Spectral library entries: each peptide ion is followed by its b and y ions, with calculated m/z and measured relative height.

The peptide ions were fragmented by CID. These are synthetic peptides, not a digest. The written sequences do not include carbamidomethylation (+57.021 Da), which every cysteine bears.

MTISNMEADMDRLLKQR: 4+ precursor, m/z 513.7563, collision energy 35
853.919	130 y14^2
810.403	30 y13^2
753.382	20 y12^2
687.862	50 y11^2
640.992	739 y16^3
623.340	120 y10^2
607.310	999 y15^3
587.822	30 y9^2
569.615	230 y14^3
540.605	30 y13^3
530.308	20 y8^2
502.590	30 y12^3
415.896	30 y10^3
271.852	20 y6^3
233.095	50 b2

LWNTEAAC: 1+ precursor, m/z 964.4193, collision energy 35
851.335	45 y7
786.378	999 b7
715.341	507 b6
665.256	194 y6
644.304	358 b5
551.213	60 y5
515.261	60 b4
450.165	60 y4
414.214	45 b3
300.171	30 b2

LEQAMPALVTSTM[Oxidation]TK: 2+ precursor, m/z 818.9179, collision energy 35
1394.702	10 y13
1266.643	40 y12
1195.606	130 y11
1064.566	999 y10
1054.560	30 b10
967.513	20 y9
953.512	60 b9
896.476	30 y8
854.444	30 b8
783.392	70 y7
762.376	20 y14^2
741.360	30 b7
697.855	70 y13^2
684.323	120 y6
598.307	20 y11^2
583.276	40 y5
573.270	260 b5
532.786	10 y10^2
496.244	20 y4
442.230	70 b4
371.193	40 b3
243.134	10 b2

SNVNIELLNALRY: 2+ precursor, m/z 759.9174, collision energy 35
1317.753	10 y11
1218.684	60 y10
1181.652	100 b11
1104.641	30 y9
1068.568	60 b10
997.531	30 b9
991.557	210 y8
883.488	100 b8
862.515	80 y7
770.404	20 b7
749.430	40 y6
716.401	20 y12^2
669.380	999 b12^2
659.380	10 y11^2
657.320	40 b6
636.346	200 y5
528.278	80 b5
522.303	60 y4
451.266	60 y3
415.194	20 b4
338.182	100 y2
301.151	10 b3

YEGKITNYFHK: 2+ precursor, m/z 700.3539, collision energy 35
1253.595	176 b10
1236.637	11 y10
1116.536	187 b9
1107.595	220 y9
1050.573	44 y8
969.468	77 b8
922.478	648 y7
809.394	702 y6
806.404	66 b7
708.346	99 y5
692.361	856 b6
627.301	285 b10^2
618.822	132 y10^2
594.303	121 y4
591.314	373 b5
554.301	999 y9^2
525.790	44 y8^2
478.230	143 b4
461.743	22 y7^2
431.240	88 y3
350.135	33 b3
293.113	121 b2
284.172	77 y2

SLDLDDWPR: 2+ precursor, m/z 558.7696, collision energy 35
942.420	10 b8
916.416	999 y7
845.368	180 b7
801.389	240 y6
688.305	420 y5
659.288	90 b6
573.278	130 y4
544.261	100 b5
515.254	20 y8^2
458.251	210 y3
429.234	110 b4
401.198	70 y6^2
344.656	10 y5^2
316.150	240 b3
272.172	280 y2
201.123	200 b2
175.119	20 y1

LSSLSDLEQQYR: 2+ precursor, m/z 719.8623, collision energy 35
1325.633	20 y11
1264.606	180 b11
1238.601	120 y10
1151.569	140 y9
1101.542	200 b10
1038.485	999 y8
973.484	140 b9
951.453	529 y7
845.425	180 b8
836.426	370 y6
723.342	60 y5
663.320	160 y11^2
619.804	360 y10^2
603.298	210 b6
594.299	679 y4
576.288	90 y9^2
519.746	40 y8^2
488.271	60 b5
466.241	340 y3
401.239	50 b4
338.182	320 y2
288.155	40 b3

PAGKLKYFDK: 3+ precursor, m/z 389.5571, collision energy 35
813.451	20 y6
700.366	30 y5
595.393	20 b6
572.271	190 y4
535.306	999 y9^2
510.779	719 b9^2
499.787	559 y8^2
471.276	30 y7^2
467.298	30 b5
453.266	70 b8^2
409.208	60 y3
407.229	40 y6^2
379.732	50 b7^2
354.214	40 b4
350.687	40 y5^2
298.200	180 b6^2
262.140	20 y2
226.119	20 b3
169.097	80 b2
147.113	130 y1

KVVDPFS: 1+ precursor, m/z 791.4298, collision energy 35
686.387	210 b6
663.335	20 y6
564.266	30 y5
539.319	30 b5
465.198	110 y4
442.266	999 b4
350.171	190 y3
327.239	60 b3
253.118	10 y2